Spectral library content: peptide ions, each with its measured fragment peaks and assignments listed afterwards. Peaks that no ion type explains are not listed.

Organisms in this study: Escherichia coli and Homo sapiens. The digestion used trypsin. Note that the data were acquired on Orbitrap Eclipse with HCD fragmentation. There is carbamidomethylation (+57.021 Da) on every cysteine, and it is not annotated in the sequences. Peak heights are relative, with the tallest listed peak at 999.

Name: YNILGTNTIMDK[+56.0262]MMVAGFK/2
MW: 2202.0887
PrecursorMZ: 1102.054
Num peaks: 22
120.080 312 imm(F)
129.102 110 y1-H2O+
136.075 250 imm(Y)
147.112 116 y1+
228.134 116 internal VAG
261.087 102 b2-NH3+
278.113 999 b2+
351.203 115 y3+
375.202 91 internal VAGF
391.198 253 b3+
422.240 228 y4+
431.196 79 internal MDK[+56.0262]
521.308 124 y5+
652.348 112 y6+
783.393 109 y7+
967.507 110 y8+
1213.583 208 y10+
1326.666 98 y11+
1427.709 94 y12+
1541.758 86 y13+
1699.827 116 y15+
1700.830 160 y15+ isotope
Probability correct: 0.90